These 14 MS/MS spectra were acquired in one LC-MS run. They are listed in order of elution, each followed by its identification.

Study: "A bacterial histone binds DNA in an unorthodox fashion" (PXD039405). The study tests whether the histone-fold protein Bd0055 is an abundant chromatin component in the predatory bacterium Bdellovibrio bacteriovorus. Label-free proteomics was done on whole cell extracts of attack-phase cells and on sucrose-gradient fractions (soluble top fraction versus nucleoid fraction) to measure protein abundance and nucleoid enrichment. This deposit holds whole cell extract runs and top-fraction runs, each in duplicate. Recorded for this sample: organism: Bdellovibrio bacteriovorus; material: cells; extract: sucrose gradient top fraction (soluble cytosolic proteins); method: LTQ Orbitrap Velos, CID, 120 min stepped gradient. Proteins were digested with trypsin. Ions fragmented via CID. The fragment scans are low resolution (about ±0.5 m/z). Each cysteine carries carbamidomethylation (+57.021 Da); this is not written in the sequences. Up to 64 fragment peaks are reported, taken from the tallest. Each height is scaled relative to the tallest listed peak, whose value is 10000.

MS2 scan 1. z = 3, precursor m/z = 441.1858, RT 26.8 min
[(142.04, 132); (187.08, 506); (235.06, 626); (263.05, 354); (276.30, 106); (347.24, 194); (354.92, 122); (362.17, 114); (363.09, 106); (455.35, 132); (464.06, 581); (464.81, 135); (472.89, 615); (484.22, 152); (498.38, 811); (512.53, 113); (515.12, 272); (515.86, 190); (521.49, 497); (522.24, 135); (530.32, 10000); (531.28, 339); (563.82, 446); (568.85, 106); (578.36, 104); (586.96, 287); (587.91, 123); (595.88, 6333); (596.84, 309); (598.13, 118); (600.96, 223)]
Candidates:
  MMDQM[Oxidation]ANHATR	0.98
Matched peaks: a2 (235.06) | b2 (263.05) | y8^2 (472.89) | y9^2 (530.32) | y10^2 (595.88)

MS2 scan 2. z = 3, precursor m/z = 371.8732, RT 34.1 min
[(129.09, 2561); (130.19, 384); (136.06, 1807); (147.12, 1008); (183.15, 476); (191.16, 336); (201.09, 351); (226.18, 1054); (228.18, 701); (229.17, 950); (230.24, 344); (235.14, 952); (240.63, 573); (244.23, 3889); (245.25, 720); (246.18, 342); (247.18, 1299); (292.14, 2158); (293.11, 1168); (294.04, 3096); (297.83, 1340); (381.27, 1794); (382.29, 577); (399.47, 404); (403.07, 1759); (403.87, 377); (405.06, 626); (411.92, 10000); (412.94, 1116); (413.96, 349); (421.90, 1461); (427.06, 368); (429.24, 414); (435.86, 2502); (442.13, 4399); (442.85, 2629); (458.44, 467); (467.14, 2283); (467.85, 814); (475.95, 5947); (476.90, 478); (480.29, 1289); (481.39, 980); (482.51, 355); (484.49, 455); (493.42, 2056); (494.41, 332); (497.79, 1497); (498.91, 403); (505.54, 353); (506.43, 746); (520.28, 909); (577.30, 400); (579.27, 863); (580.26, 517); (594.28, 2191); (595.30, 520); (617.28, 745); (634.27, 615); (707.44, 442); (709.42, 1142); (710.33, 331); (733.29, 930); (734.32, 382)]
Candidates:
  YKLDNVHPK	0.99
Matched peaks: y1-H2O (129.09) | imm. Y (136.06) | y1 (147.12) | y3^2 (191.16) | y2-H2O (226.18) | y4^2 (240.63) | y2 (244.23) | b2 (292.14) | y5^2 (297.83) | y3 (381.27) | y3 iso1 (382.29) | y7^2 (411.92) | b7^2 (435.86) | y8^2 (475.95) | y4 (480.29) | b4 (520.28) | y5 (594.28) | y5 iso1 (595.30) | b5-NH3 (617.28) | b5 (634.27) | y6 (709.42) | y6 iso1 (710.33) | b6 (733.29) | b6 iso1 (734.32)

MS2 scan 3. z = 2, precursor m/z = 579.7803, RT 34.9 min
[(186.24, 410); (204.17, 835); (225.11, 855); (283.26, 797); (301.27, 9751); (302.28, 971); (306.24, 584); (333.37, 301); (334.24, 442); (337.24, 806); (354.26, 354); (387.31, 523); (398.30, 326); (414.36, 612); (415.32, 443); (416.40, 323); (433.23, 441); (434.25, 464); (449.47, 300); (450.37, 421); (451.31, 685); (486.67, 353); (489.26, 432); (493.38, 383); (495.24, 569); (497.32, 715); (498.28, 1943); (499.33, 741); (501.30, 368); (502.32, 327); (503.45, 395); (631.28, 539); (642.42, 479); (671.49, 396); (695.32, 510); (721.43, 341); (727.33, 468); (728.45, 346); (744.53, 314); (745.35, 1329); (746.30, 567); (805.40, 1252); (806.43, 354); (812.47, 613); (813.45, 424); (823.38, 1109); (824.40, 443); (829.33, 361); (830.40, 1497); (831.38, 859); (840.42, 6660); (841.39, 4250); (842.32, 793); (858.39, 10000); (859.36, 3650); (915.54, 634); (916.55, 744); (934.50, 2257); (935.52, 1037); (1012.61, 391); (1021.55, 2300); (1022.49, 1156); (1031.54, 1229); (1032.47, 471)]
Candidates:
  HSEYNNIPGK	0.99
Matched peaks: y2-H2O (186.24) | y2 (204.17) | b2 (225.11) | y3-H2O (283.26) | y3 (301.27) | b3 (354.26) | y4 (414.36) | a4 (489.26) | b5 (631.28) | y6 (642.42) | b6-H2O (727.33) | b6 (745.35) | b6 iso1 (746.30) | y7 (805.40) | y7 iso1 (806.43) | a7 (830.40) | b7-H2O (840.42) | b7-H2O iso1 (841.39) | b7 (858.39) | b7 iso1 (859.36) | y8-H2O (916.55) | y8 (934.50) | y8 iso1 (935.52) | b9 (1012.61) | y9 (1021.55) | y9 iso1 (1022.49)

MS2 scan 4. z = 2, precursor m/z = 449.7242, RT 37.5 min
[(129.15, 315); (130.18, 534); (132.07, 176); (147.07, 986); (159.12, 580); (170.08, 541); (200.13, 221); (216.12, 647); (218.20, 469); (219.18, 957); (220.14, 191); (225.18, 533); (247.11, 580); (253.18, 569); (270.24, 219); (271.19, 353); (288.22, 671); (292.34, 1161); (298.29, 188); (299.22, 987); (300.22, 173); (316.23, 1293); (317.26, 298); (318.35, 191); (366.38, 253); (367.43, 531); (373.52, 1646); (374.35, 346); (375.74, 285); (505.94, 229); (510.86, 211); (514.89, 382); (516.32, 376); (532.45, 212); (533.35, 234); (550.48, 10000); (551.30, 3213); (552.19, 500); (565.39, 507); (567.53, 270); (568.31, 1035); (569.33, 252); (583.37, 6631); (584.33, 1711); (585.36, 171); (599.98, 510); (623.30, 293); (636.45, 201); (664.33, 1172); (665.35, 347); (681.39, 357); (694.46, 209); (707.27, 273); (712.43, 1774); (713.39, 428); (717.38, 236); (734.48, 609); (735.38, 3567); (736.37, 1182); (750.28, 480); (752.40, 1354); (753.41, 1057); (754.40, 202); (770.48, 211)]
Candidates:
  WEHDLAK	0.99
Matched peaks: y1-H2O (129.15) | y1-NH3 (130.18) | y1 (147.07) | y2 (218.20) | a2 (288.22) | y5^2 (292.34) | b2 (316.23) | y5-H2O (565.39) | b4 (568.31) | b4 iso1 (569.33) | y5 (583.37) | y5 iso1 (584.33) | b5-NH3 (664.33) | b5-NH3 iso1 (665.35) | b5 (681.39) | y6-H2O (694.46) | y6 (712.43) | y6 iso1 (713.39) | b6-H2O (734.48) | b6 (752.40)

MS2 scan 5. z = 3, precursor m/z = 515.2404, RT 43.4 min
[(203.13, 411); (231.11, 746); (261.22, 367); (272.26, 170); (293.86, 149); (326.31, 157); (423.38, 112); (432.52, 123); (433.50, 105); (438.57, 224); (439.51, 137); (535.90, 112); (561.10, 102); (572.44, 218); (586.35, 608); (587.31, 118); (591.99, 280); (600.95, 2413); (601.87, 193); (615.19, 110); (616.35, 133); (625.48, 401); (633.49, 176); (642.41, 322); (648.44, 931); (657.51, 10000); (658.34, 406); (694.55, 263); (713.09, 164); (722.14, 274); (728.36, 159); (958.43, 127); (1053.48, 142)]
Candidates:
  TEIGTHDGM[Oxidation]PLDNK	0.90
Matched peaks: a2 (203.13) | b2 (231.11) | y2 (261.22) | y12^3 (438.57) | y10^2 (572.44) | y5 (586.35) | y5 iso1 (587.31) | y11-H2O^2 (591.99) | y11^2 (600.95) | b12^2 (642.41) | y12-H2O^2 (648.44) | y12^2 (657.51) | y13^2 (722.14) | b9 (958.43)

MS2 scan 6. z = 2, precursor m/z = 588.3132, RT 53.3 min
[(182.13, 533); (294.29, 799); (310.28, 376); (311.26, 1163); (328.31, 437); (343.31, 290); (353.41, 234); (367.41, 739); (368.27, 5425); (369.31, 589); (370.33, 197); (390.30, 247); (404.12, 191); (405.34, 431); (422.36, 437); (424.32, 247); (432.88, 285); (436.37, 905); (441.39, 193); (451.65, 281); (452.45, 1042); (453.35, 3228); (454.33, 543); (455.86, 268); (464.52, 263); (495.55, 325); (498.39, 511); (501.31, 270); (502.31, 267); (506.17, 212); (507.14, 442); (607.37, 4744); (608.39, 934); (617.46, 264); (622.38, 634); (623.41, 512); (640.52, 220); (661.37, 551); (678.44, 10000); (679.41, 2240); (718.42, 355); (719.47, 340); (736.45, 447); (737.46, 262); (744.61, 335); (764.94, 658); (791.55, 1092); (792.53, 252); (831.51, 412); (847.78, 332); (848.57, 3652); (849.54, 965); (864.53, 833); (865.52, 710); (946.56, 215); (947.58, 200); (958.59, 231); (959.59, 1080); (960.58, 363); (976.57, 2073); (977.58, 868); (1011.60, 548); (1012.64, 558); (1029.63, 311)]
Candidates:
  QAQGLAANQFK	0.99
Matched peaks: b2-H2O (182.13) | y2 (294.29) | b3-H2O (310.28) | b3-NH3 (311.26) | b3 (328.31) | b4-NH3 (368.27) | b4-NH3 iso1 (369.31) | y3-NH3 (405.34) | y3 (422.36) | b5 (498.39) | y5 (607.37) | y5 iso1 (608.39) | b7-H2O (622.38) | b7 (640.52) | y6-NH3 (661.37) | y6 (678.44) | y6 iso1 (679.41) | b8-H2O (736.45) | y7 (791.55) | y7 iso1 (792.53) | y8-NH3 (831.51) | y8 (848.57) | y8 iso1 (849.54) | b9-H2O (864.53) | y9-H2O (958.59) | y9-NH3 (959.59) | y9-NH3 iso1 (960.58) | y9 (976.57) | y9 iso1 (977.58) | b10-H2O (1011.60) | b10-NH3 (1012.64) | b10 (1029.63)

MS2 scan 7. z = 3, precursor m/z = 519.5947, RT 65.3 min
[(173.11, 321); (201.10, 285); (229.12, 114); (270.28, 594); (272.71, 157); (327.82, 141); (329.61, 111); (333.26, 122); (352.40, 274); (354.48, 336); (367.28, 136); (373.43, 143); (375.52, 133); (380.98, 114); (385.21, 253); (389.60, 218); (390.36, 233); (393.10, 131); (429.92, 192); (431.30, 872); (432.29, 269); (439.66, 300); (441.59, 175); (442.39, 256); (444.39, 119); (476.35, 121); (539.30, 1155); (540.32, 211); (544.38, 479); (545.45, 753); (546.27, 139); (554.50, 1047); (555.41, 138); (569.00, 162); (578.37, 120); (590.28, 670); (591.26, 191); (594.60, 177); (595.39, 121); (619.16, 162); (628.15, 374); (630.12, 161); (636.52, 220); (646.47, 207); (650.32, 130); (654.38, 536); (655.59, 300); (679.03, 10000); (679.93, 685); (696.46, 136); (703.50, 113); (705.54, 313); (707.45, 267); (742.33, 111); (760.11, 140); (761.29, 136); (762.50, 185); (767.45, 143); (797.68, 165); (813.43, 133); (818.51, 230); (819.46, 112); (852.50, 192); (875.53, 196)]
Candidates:
  SIPAGSYNIDPAHSK	0.99
Matched peaks: a2 (173.11) | b2 (201.10) | y4 (442.39) | y5 (539.30) | y5 iso1 (540.32) | y6 (654.38) | y13^2 (679.03)

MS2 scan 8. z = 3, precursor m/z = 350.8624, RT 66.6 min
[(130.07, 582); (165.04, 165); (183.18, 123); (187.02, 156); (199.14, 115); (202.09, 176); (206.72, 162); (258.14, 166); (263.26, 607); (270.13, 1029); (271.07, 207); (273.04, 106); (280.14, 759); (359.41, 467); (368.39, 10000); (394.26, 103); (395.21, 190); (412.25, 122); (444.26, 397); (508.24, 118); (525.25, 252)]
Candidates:
  EWPIIQHK	0.90
Matched peaks: y1-NH3 (130.07) | y4^2 (263.26) | y6-H2O^2 (359.41) | y6^2 (368.39) | y4 (525.25)

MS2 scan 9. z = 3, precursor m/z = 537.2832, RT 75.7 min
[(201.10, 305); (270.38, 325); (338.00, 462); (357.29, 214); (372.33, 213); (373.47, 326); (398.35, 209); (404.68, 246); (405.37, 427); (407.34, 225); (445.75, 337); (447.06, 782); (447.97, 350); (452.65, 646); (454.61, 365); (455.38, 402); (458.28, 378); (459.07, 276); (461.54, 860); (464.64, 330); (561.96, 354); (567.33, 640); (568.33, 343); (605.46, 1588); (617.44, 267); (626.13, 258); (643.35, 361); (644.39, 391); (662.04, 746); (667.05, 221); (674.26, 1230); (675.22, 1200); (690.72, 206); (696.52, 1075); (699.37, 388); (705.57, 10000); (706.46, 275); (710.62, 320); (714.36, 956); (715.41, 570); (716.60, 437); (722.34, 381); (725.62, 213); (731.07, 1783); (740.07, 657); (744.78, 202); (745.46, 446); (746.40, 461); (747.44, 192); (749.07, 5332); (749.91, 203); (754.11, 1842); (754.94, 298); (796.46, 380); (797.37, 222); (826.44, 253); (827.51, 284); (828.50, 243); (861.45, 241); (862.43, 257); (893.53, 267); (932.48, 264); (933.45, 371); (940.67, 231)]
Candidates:
  LSSLSYSEEELKPK	0.90
Matched peaks: b2 (201.10) | y10^2 (605.46) | y12-H2O^2 (696.52) | y12^2 (705.57) | y13^2 (749.07)

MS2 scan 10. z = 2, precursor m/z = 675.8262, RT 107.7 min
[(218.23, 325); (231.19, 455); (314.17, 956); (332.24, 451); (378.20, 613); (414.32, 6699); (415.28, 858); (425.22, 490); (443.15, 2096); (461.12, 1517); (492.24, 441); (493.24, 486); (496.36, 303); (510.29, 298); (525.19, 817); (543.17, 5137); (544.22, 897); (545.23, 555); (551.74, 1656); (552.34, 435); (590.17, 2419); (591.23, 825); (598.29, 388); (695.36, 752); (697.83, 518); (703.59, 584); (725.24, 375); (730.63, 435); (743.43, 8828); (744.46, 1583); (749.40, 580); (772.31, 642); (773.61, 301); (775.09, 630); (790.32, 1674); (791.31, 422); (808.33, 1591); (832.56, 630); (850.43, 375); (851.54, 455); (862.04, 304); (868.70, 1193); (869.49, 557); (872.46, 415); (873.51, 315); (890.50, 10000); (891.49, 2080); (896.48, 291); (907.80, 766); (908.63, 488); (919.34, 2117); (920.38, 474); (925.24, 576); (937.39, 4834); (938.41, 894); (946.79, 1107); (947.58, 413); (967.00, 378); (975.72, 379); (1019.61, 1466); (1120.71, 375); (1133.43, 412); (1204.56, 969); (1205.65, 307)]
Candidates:
  DDTEFSLEPVAK	0.99
Matched peaks: y2 (218.23) | b2 (231.19) | b3-H2O (314.17) | b3 (332.24) | y4 (414.32) | y4 iso1 (415.28) | b4-H2O (443.15) | b4 (461.12) | y9^2 (510.29) | y5 (543.17) | y5 iso1 (544.22) | b5-H2O (590.17) | b5-H2O iso1 (591.23) | b6 (695.36) | y7 (743.43) | y7 iso1 (744.46) | b7-H2O (790.32) | b7-H2O iso1 (791.31) | b7 (808.33) | y8-H2O (872.46) | y8 (890.50) | y8 iso1 (891.49) | b8-H2O (919.34) | b8-H2O iso1 (920.38) | b8 (937.39) | b8 iso1 (938.41) | y9 (1019.61) | y10 (1120.71) | b10 (1133.43) | b11 (1204.56) | b11 iso1 (1205.65)

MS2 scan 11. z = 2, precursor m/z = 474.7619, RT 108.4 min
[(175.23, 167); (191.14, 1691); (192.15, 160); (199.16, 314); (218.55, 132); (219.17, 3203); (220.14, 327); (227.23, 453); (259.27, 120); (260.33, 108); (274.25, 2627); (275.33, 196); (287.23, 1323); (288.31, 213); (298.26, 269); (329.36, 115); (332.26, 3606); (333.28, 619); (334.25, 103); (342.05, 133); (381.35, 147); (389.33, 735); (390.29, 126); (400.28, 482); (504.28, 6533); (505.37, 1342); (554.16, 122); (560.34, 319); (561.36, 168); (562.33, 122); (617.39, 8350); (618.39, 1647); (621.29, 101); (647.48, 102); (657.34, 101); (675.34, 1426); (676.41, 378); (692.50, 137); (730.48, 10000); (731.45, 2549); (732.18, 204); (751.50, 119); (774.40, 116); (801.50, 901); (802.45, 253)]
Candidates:
  FALLDDVR	0.99
Matched peaks: a2 (191.14) | b2 (219.17) | y2 (274.25) | b3 (332.26) | y3 (389.33) | y3 iso1 (390.29) | y4 (504.28) | y4 iso1 (505.37) | b5 (560.34) | y5 (617.39) | y5 iso1 (618.39) | b6 (675.34) | b6 iso1 (676.41) | y6 (730.48) | y6 iso1 (731.45) | y7 (801.50) | y7 iso1 (802.45)

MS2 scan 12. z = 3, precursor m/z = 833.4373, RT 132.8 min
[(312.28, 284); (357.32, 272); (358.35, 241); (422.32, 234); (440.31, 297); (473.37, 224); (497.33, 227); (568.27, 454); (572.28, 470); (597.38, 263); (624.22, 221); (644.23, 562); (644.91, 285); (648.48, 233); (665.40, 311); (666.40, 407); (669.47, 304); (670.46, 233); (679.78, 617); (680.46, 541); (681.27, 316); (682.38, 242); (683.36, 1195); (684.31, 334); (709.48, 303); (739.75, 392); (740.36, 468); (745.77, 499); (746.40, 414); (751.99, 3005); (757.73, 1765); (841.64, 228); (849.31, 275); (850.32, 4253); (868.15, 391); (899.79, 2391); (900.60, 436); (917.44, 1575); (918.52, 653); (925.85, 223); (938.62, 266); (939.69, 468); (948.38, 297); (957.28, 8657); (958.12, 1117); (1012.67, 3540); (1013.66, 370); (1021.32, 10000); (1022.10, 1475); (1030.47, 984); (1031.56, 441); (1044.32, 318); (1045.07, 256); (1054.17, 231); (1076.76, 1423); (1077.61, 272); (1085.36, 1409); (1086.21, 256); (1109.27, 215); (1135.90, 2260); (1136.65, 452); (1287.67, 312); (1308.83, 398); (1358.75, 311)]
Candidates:
  EVTQQDVLNIAGSLLFSGENVHK	0.99
Matched peaks: b4-H2O (440.31) | y4 (497.33) | b5-H2O (568.27) | y6-H2O (665.40) | y13^2 (679.78) | y6 (683.36) | y21^3 (757.73) | y16^2 (850.32) | y17^2 or b17-H2O^2 (899.79) | y8 (917.44) | y8 iso1 (918.52) | y18^2 (957.28) | y19^2 (1021.32) | y9 (1030.47) | y9 iso1 (1031.56) | y20^2 (1085.36) | y21^2 (1135.90) | y12 (1287.67) | y13 (1358.75)

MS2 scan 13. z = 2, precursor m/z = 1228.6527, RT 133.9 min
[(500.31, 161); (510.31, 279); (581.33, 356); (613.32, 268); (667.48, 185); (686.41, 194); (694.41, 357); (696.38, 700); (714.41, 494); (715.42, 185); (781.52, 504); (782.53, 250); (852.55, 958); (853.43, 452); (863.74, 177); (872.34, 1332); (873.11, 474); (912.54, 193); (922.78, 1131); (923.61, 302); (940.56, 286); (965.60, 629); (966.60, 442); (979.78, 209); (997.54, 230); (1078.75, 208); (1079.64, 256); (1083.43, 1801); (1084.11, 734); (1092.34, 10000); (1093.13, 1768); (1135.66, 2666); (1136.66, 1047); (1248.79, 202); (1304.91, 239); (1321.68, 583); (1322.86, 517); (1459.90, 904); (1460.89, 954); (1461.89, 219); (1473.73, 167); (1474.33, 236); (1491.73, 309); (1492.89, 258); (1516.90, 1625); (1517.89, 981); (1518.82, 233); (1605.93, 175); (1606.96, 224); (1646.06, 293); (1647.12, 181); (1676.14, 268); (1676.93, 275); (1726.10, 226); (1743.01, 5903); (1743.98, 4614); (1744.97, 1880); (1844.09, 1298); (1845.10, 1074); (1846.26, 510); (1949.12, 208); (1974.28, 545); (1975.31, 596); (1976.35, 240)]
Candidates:
  ICPIETPEGPNIGLIASLATYAR	0.99
Matched peaks: y4 (510.31) | y5 (581.33) | b5 (613.32) | a6 (686.41) | y6 (694.41) | b6-H2O (696.38) | b6 (714.41) | b6 iso1 (715.42) | y7 (781.52) | y7 iso1 (782.53) | y8 (852.55) | y8 iso1 (853.43) | y17^2 (872.34) | a8 (912.54) | y18^2 (922.78) | b8 (940.56) | y9 (965.60) | y9 iso1 (966.60) | b9 (997.54) | y10 (1078.75) | y21-H2O^2 (1083.43) | y21^2 (1092.34) | y11 (1135.66) | y11 iso1 (1136.66) | y12 (1248.79) | b12 (1321.68) | b12 iso1 (1322.86) | y14 (1459.90) | y14 iso1 (1460.89) | b14-H2O (1473.73) | b14 (1491.73) | b14 iso1 (1492.89) | y15 (1516.90) | y15 iso1 (1517.89) | y16 (1646.06) | y16 iso1 (1647.12) | y17-NH3 (1726.10) | y17 (1743.01) | y17 iso1 (1743.98) | y18 (1844.09) | y18 iso1 (1845.10)

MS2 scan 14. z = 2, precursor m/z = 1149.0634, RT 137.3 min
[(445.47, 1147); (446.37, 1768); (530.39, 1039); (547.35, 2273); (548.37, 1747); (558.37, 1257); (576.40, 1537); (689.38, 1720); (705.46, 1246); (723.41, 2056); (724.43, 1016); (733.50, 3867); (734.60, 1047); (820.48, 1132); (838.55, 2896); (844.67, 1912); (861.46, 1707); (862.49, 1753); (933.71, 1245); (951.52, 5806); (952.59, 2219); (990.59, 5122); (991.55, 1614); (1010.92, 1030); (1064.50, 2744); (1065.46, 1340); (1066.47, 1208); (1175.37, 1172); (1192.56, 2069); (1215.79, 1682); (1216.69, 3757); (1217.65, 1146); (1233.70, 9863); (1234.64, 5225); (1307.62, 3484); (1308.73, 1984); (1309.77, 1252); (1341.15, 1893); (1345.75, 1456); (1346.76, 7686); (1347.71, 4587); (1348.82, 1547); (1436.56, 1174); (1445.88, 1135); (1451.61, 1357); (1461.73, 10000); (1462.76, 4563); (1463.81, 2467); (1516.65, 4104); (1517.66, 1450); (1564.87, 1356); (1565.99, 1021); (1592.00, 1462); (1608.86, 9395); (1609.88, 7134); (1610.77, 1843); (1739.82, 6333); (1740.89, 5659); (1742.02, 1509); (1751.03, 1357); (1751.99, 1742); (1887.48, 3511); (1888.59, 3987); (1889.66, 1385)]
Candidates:
  IPSLFMFDIQDEQWTGLEK	0.99
Matched peaks: y4 (446.37) | a5 or y5-NH3 (530.39) | y5 (547.35) | b5 (558.37) | b6 (689.38) | y6 (733.50) | y6 iso1 (734.60) | y7 (861.46) | b8 (951.52) | b8 iso1 (952.59) | y8 (990.59) | y8 iso1 (991.55) | b9 (1064.50) | b9 iso1 (1065.46) | b10 (1192.56) | y10 (1233.70) | y10 iso1 (1234.64) | b11 (1307.62) | b11 iso1 (1308.73) | y11 (1346.76) | y11 iso1 (1347.71) | b12 (1436.56) | y12 (1461.73) | y12 iso1 (1462.76) | b13 (1564.87) | b13 iso1 (1565.99) | y13 (1608.86) | y13 iso1 (1609.88) | y14 (1739.82) | y14 iso1 (1740.89) | b14 (1751.03) | b14 iso1 (1751.99)